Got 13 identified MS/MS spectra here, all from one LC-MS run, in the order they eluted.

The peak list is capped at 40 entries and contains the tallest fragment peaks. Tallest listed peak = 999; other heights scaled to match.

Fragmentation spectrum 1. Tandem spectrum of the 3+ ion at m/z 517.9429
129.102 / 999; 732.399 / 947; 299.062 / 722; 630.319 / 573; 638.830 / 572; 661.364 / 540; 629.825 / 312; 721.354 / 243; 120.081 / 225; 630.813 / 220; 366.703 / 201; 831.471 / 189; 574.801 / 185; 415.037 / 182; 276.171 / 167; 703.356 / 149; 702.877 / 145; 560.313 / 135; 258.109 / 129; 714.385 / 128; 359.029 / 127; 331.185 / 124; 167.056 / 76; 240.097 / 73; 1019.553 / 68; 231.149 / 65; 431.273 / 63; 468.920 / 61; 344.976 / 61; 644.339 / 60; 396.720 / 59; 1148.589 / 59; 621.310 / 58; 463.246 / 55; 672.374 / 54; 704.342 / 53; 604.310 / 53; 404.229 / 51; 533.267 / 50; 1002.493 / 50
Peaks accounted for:
m/z 431.27: y3 +RQK
m/z 560.31: y4 +E
m/z 661.36: y5 +T
m/z 331.19: y5^2
m/z 732.40: y6 +A
m/z 366.70: y6^2
m/z 831.47: y7 +V
m/z 1019.55: y9 +ST
m/z 1148.59: y10 +E
m/z 574.80: y10^2
m/z 638.83: y11^2 +Q
m/z 702.88: y12^2 +K
m/z 468.92: y12^3
m/z 276.17: b2 +FK
m/z 404.23: b3 +Q
m/z 533.27: b4 +E
m/z 721.35: b6 +ST
m/z 703.36: b12^2
m/z 129.10: y1-H2O
m/z 644.34: y5-NH3
m/z 714.39: y6-H2O
m/z 629.83: y11-H2O^2
m/z 630.32: b11-H2O^2
m/z 630.81: b11-NH3^2
m/z 240.10: internal-QE-H2O
m/z 258.11: internal-QE
m/z 120.08: imm(F)
Peptide call: FKQESTVATERQK [near certain]
Theoretical neutral mass: 1550.8053 Da | Protein match: Pinin (PNN, Q9H307) | Order not shown by the fragments: S5-T6, R11-Q12

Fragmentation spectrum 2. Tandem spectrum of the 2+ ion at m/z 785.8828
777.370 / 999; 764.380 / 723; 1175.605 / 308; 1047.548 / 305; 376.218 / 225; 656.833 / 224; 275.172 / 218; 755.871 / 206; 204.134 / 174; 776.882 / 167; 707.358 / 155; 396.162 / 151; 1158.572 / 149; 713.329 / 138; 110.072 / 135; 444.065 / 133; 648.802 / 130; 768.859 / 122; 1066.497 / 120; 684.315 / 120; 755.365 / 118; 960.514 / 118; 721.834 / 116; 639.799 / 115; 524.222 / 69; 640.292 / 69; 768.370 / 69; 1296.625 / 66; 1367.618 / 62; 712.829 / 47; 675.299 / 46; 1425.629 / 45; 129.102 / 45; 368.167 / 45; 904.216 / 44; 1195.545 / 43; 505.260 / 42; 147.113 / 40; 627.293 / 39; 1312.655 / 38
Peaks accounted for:
m/z 147.11: y1 +K
m/z 204.13: y2 +G
m/z 275.17: y3 +A
m/z 376.22: y4 +T
m/z 505.26: y5 +E
m/z 960.51: y9
m/z 1047.55: y10 +S
m/z 1175.61: y11 +Q
m/z 1312.66: y12 +H
m/z 656.83: y12^2
m/z 707.36: y13^2 +T
m/z 396.16: b3 +(carb)-NTH
m/z 524.22: b4 +Q
m/z 1066.50: b9
m/z 1195.55: b10 +E
m/z 648.80: b11^2 +T
m/z 1367.62: b12 +A
m/z 684.32: b12^2
m/z 712.83: b13^2 +G
m/z 129.10: y1-H2O
m/z 1158.57: y11-NH3
m/z 639.80: b11-H2O^2
m/z 640.29: b11-NH3^2
m/z 368.17: a3
m/z 776.88: p-H2O^2
m/z 777.37: p-NH3^2
m/z 110.07: imm(H)
Peptide call: (carb)-NTHQSGRLEETAGK [near certain]
Theoretical neutral mass: 1569.7495 Da | Protein match: Zinc finger protein 687 (ZNF687, Q8N1G0) | Order not shown by the fragments: G6-E9

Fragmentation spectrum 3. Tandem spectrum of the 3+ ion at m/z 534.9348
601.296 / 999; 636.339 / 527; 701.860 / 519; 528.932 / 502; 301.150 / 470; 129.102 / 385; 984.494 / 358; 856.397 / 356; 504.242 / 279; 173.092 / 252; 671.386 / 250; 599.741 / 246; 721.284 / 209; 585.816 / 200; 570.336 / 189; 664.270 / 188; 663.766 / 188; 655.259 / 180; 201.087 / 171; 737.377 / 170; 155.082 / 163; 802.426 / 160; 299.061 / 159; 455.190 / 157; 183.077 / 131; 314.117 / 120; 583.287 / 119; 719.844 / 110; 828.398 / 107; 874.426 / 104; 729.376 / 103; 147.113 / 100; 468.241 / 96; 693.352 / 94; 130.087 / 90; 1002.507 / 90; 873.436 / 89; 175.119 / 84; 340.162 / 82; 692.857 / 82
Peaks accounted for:
m/z 147.11: y1 +K
m/z 504.24: y5
m/z 601.30: y6 +P
m/z 301.15: y6^2
m/z 585.82: y11^2
m/z 636.34: y12^2 +T
m/z 701.86: y13^2 +M
m/z 468.24: y13^3
m/z 737.38: y14^2 +A
m/z 201.09: b2 +EA
m/z 1002.51: b9
m/z 129.10: y1-H2O
m/z 130.09: y1-NH3
m/z 583.29: y6-H2O
m/z 692.86: y13-H2O^2
m/z 693.35: y13-NH3^2
m/z 183.08: b2-H2O
m/z 314.12: b3-H2O
m/z 856.40: b8-H2O
m/z 984.49: b9-H2O
m/z 719.84: b14-H2O^2
m/z 173.09: a2
m/z 528.93: p-H2O^3
m/z 155.08: internal-PG
m/z 340.16: internal-PGGQ
m/z 455.19: internal-PGGQD
Peptide call: EAMTGRVEKPGGQDK [near certain]
Theoretical neutral mass: 1601.7832 Da | Protein match: Transcription factor 20 (TCF20, Q9UGU0) | Order not shown by the fragments: G5-K9, G11-D14

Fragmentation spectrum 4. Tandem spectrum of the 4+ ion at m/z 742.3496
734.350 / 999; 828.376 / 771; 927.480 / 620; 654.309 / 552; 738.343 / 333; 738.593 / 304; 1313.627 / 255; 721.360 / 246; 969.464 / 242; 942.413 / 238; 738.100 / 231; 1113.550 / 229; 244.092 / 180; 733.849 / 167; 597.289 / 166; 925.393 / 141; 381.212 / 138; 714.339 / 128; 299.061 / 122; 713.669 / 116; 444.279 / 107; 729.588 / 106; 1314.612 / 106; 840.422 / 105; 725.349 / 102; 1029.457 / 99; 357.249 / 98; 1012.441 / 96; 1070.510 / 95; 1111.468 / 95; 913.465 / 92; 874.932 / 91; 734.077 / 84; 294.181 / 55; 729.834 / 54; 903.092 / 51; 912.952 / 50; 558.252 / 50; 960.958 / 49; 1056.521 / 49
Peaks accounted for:
m/z 294.18: y2 +FK
m/z 381.21: y3 +S
m/z 597.29: y5 +SE
m/z 654.31: y6 +G
m/z 828.38: y8 +SS
m/z 942.41: y9 +N
m/z 1029.46: y10 +S
m/z 244.09: b2 +DQ
m/z 840.42: b13^2
m/z 969.46: b16^2 +SGN
m/z 713.67: b18^3 +SN
m/z 925.39: b7-H2O
m/z 874.93: b14-H2O^2
m/z 960.96: b16-NH3^2
m/z 738.10: p-NH3^4
Peptide call: DQNENRWQNRKPLSGNSNSSGSESFK [very likely]
Theoretical neutral mass: 2965.3663 Da | Protein match: Protein SCAF11 (SCAF11, Q99590) | Order not shown by the fragments: D1-Q2, N3-L13, S14-N16, S22-E23, F25-K26

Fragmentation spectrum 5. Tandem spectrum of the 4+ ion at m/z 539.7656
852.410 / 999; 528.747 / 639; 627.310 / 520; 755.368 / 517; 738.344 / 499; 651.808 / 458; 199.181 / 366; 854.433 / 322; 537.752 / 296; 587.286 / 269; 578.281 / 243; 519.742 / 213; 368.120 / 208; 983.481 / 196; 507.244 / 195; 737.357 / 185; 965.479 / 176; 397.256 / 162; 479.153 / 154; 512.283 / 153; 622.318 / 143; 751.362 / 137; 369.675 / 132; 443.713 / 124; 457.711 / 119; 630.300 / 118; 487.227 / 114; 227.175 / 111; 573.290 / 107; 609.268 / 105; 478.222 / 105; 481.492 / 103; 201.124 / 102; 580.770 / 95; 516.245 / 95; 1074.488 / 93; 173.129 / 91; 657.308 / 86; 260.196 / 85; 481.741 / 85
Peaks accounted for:
m/z 260.20: y2 +IK
m/z 397.26: y3 +H
m/z 512.28: y4 +D
m/z 627.31: y5 +D
m/z 755.37: y6 +Q
m/z 854.43: y7 +V
m/z 983.48: y8 +E
m/z 443.71: b7^2
m/z 487.23: b8^2 +S
m/z 1074.49: b9 +T
m/z 537.75: b9^2
m/z 587.29: b10^2 +V
m/z 651.81: b11^2 +E
m/z 737.36: y6-H2O
m/z 738.34: y6-NH3
m/z 369.68: y6-NH3^2
m/z 478.22: b8-H2O^2
m/z 528.75: b9-H2O^2
m/z 578.28: b10-H2O^2
m/z 173.13: internal-TV-CO
m/z 201.12: internal-TV
m/z 368.12: internal-DDH
Peptide call: (carb)-VTFRHDSSTVEVQDDHIK [near certain]
Theoretical neutral mass: 2155.0294 Da | Protein match: AT-rich interactive domain-containing protein 4B (ARID4B, Q4LE39) | Order not shown by the fragments: V1-S7, I17-K18

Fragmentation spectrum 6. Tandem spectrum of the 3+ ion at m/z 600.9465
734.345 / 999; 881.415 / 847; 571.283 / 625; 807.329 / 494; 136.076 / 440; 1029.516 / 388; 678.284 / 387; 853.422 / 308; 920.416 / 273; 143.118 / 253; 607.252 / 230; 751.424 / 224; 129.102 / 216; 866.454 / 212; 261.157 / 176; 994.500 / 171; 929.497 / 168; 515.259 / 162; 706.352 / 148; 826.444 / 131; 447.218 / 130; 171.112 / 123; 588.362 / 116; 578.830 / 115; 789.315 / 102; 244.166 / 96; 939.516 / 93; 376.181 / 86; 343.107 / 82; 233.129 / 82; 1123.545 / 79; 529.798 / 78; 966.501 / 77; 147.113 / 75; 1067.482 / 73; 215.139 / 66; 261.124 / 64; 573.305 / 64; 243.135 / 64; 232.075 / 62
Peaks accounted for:
m/z 147.11: y1 +K
m/z 261.16: y2 +N
m/z 376.18: y3 +D
m/z 447.22: y4 +A
m/z 607.25: y5 +C(cam)
m/z 678.28: y6 +A
m/z 807.33: y7 +E
m/z 920.42: y8 +L
m/z 1067.48: y9 +F
m/z 571.28: b5
m/z 734.35: b6 +Y
m/z 881.42: b7 +F
m/z 994.50: b8 +L
m/z 1123.55: b9 +E
m/z 129.10: y1-H2O
m/z 789.32: y7-H2O
m/z 706.35: a6
m/z 853.42: a7
m/z 966.50: a8
m/z 215.14: internal-LE-CO
m/z 232.08: internal-AC(cam)
m/z 243.14: internal-LE
m/z 136.08: imm(Y)
Peptide call: RSTPEYFLEAC(cam)ADNK [near certain]
Theoretical neutral mass: 1799.8148 Da | Protein match: Splicing factor Cactin (CACTIN, Q8WUQ7) | Order not shown by the fragments: R1-E5

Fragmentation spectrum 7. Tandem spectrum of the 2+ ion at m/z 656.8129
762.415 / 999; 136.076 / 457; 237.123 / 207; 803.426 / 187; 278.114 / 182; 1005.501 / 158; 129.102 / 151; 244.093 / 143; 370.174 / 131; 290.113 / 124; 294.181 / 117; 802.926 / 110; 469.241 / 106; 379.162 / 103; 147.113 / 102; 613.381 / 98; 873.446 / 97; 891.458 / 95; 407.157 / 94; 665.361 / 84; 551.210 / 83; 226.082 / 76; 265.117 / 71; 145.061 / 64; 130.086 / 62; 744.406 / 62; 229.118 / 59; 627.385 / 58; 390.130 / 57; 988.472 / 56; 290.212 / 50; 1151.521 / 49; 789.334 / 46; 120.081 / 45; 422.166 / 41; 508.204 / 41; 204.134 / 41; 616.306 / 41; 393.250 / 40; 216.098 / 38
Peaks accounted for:
m/z 147.11: y1 +K
m/z 294.18: y2 +F
m/z 393.25: y3 +V
m/z 665.36: y6 +GSQ
m/z 762.42: y7 +P
m/z 891.46: y8 +E
m/z 1005.50: y9 +N
m/z 145.06: b1 +(carb)-T
m/z 422.17: b3 +YN
m/z 551.21: b4 +E
m/z 129.10: y1-H2O
m/z 130.09: y1-NH3
m/z 744.41: y7-H2O
m/z 873.45: y8-H2O
m/z 988.47: y9-NH3
m/z 290.11: b2-H2O
m/z 216.10: internal-SQ
m/z 226.08: internal-NE-H2O
m/z 244.09: internal-NE
m/z 278.11: internal-YN
m/z 370.17: internal-PGSQ
m/z 407.16: internal-YNE
m/z 469.24: internal-PGSQV
m/z 616.31: internal-PGSQVF
m/z 120.08: imm(F)
m/z 136.08: imm(Y)
Peptide call: (carb)-TYNEPGSQVFK [near certain]
Theoretical neutral mass: 1311.6095 Da | Protein match: Protein polybromo-1 (PBRM1, Q86U86) | Order not shown by the fragments: G6-Q8

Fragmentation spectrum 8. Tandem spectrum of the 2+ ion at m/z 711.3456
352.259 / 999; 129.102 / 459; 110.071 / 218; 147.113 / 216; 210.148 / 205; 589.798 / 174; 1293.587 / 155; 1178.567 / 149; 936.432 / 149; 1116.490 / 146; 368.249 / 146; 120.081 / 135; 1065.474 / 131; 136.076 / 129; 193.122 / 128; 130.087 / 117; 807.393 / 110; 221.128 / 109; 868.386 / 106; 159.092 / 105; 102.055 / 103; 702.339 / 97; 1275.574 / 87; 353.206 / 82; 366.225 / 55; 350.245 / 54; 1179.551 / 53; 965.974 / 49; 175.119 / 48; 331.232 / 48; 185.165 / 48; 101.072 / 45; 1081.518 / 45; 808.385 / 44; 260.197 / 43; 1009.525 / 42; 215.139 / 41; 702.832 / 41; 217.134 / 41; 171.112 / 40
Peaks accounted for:
m/z 147.11: y1 +K
m/z 260.20: y2 +L
m/z 331.23: y3 +A
m/z 807.39: y7
m/z 936.43: y8 +E
m/z 1065.47: y9 +E
m/z 1178.57: y10 +L
m/z 1293.59: y11 +D
m/z 1275.57: b11
m/z 129.10: y1-H2O
m/z 130.09: y1-NH3
m/z 702.83: p-NH3^2
m/z 102.06: imm(E)
Peptide call: KDLEESMEEALK [near certain]
Theoretical neutral mass: 1420.6756 Da | Protein match: AT-rich interactive domain-containing protein 4A (ARID4A, P29374) | Order not shown by the fragments: S6-E9

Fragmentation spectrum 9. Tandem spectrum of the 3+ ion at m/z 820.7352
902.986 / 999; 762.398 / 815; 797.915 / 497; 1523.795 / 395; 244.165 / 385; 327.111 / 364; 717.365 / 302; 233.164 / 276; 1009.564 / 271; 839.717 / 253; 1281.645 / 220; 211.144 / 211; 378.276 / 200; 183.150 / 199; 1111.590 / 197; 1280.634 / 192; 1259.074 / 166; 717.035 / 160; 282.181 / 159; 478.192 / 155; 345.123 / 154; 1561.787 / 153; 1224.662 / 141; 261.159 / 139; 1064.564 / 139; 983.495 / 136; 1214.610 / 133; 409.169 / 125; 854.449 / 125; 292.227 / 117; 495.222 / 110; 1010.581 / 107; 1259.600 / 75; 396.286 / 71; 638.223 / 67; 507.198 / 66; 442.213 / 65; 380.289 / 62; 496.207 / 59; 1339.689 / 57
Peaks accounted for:
m/z 244.17: y2 +PK
m/z 854.45: y7
m/z 1111.59: y10 +GLS
m/z 1224.66: y11 +L
m/z 1339.69: y12 +D
m/z 1523.80: y14 +PS
m/z 762.40: y14^2
m/z 797.92: y15^2 +A
m/z 902.99: y17^2 +PL
m/z 409.17: b4
m/z 496.21: b5 +S
m/z 478.19: b5-H2O
m/z 638.22: b6-H2O
m/z 183.15: internal-PL-CO
m/z 211.14: internal-PL
m/z 282.18: internal-PLA
m/z 327.11: internal-PSC(cam)-H2O
m/z 345.12: internal-PSC(cam)
m/z 442.21: internal-C(cam)PLA
Peptide call: (pyro)-QEAPSC(cam)PLAPSDLGLSRPMPEPK [very likely]
Theoretical neutral mass: 2459.1825 Da | Protein match: General transcription factor II-I repeat domain-containing protein 1 (GTF2IRD1, Q9UHL9) | Order not shown by the fragments: Q1-P4, P7-L8, P10-S11, G14-S16, R17-E21, P22-K23

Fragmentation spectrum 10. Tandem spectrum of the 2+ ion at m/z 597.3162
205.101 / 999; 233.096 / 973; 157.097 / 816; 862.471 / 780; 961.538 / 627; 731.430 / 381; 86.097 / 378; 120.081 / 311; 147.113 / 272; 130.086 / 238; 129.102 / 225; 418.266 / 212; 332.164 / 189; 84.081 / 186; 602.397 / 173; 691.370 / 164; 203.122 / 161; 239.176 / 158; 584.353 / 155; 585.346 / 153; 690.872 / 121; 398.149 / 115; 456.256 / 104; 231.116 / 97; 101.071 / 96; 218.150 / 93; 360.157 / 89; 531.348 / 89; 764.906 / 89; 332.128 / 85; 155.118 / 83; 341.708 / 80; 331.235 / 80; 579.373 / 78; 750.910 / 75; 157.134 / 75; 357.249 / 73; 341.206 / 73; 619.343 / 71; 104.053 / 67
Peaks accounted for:
m/z 147.11: y1 +K
m/z 218.15: y2 +A
m/z 331.24: y3 +L
m/z 418.27: y4 +S
m/z 531.35: y5 +L
m/z 731.43: y7 +EA
m/z 862.47: y8 +M
m/z 961.54: y9 +V
m/z 233.10: b2 +TM
m/z 332.16: b3 +V
m/z 129.10: y1-H2O
m/z 130.09: y1-NH3
m/z 205.10: a2
m/z 203.12: internal-MV-CO
m/z 231.12: internal-MV
m/z 332.13: internal-MEA
m/z 360.16: internal-VME
m/z 84.08: imm(K-NH3)
m/z 86.10: imm(L/I)
m/z 104.05: imm(M)
Peptide call: TMVMEALSLAK [near certain]
Theoretical neutral mass: 1192.6196 Da | Protein match: Protein TASOR 2 (TASOR2, Q5VWN6) | Order not shown by the fragments: T1-M2, E5-A6

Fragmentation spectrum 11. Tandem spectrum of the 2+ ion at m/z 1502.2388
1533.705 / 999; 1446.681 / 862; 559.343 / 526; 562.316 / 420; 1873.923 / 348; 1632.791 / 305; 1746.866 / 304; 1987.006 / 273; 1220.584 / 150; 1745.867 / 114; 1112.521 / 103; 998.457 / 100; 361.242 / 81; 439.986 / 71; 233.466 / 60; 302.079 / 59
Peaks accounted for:
m/z 361.24: y3 +TLK
m/z 559.34: y5 +PT
m/z 1220.58: y11
m/z 1446.68: y13 +PE
m/z 1533.71: y14 +S
m/z 1632.79: y15 +V
m/z 1745.87: y16 +L
m/z 1873.92: y18 +GA
m/z 1987.01: y19 +L
m/z 998.46: b10-H2O
m/z 1112.52: b11-NH3
m/z 1746.87: y16 M+1
Peptide call: QVSVTNDGSQLGALVSPEC(cam)GDLSEPTTLK with an M+1 precursor [very likely]
Theoretical neutral mass: 3001.4550 Da | Protein match: IQ motif and SEC7 domain-containing protein 1 (IQSEC1, Q6DN90) | Order not shown by the fragments: Q1-Q10, G12-A13, P17-E18, C19-E24, P25-T26, T27-K29

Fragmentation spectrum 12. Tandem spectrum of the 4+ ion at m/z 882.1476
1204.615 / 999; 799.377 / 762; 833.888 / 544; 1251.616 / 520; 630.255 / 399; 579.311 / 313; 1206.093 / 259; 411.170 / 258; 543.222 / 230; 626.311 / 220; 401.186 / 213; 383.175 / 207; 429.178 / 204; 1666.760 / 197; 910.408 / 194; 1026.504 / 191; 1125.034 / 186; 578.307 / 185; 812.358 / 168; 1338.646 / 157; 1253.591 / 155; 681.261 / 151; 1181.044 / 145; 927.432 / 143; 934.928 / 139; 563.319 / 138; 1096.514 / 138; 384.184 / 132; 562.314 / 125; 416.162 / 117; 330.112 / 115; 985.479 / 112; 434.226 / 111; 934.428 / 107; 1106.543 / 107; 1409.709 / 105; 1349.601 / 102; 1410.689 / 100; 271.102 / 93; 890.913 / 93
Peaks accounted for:
m/z 434.23: y4
m/z 799.38: y7 +PMH
m/z 927.43: y8 +Q
m/z 1026.50: y9 +V
m/z 1251.62: y11 +PQ
m/z 626.31: y11^2
m/z 1338.65: y12 +S
m/z 1666.76: y15 +PC(cam)A
m/z 833.89: y15^2
m/z 890.91: y16^2 +N
m/z 934.43: y17^2 +S
m/z 1096.51: y20^2 +PNL
m/z 1125.03: y21^2 +G
m/z 330.11: b3 +(pyro)-QMS
m/z 429.18: b4 +V
m/z 543.22: b5 +N
m/z 630.26: b6 +S
m/z 910.41: y8-NH3
m/z 411.17: b4-H2O
m/z 812.36: b8-H2O
m/z 401.19: a4
m/z 416.16: internal-PC(cam)AS
m/z 934.93: y17^2 M+1
Peptide call: (pyro)-QMSVNSSIMGMQGPNLSNPC(cam)ASPQVQPMHSEAK [near certain]
Theoretical neutral mass: 3524.5615 Da | Protein match: Cyclic AMP-responsive element-binding protein 5 (CREB5, Q02930) | Order not shown by the fragments: Q1-S3, S7-Q12, P14-L16, P19-A21, P23-Q24, P27-H29, S30-K33

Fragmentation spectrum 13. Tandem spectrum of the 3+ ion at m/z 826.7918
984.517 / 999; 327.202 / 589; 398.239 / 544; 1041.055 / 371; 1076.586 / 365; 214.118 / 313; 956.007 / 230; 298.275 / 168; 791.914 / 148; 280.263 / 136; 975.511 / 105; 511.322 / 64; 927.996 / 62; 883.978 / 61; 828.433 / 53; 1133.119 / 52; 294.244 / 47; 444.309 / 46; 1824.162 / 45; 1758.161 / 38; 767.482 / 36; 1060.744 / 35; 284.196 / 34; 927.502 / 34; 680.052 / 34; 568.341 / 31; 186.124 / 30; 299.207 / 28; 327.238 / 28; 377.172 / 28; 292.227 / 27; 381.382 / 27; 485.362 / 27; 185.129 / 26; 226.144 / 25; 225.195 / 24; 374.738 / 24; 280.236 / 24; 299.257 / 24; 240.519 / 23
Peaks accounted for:
m/z 444.31: y3 +RIR
m/z 791.91: y15^2
m/z 883.98: y17^2 +LA
m/z 927.50: y18^2 +S
m/z 956.01: y19^2 +G
m/z 984.52: y20^2 +G
m/z 1041.06: y21^2 +L
m/z 1076.59: y22^2 +A
m/z 1133.12: y23^2 +L
m/z 214.12: b2 +(carb)-AV
m/z 327.20: b3 +L
m/z 398.24: b4 +A
m/z 511.32: b5 +L
m/z 568.34: b6 +G
m/z 975.51: y20-H2O^2
m/z 186.12: a2
m/z 299.21: a3
m/z 185.13: internal-LA
m/z 284.20: internal-VLA
m/z 928.00: y18^2 M+1
Peptide call: (carb)-AVLALGGSLAGSAAEASHLVTDRIR [very likely]
Theoretical neutral mass: 2477.3350 Da | Protein match: Mediator of DNA damage checkpoint protein 1 (MDC1, Q14676) | Order not shown by the fragments: A1-V2, L9-A10, G11-D22, R23-R25

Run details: The sample originates from Homo sapiens. The sample: strain: U2OS; treatment: hydroxyurea; time: 24 h; extract: His10-SUMO-2 conjugate purification (denaturing). The digestion used trypsin. Acquired with HCD fragmentation.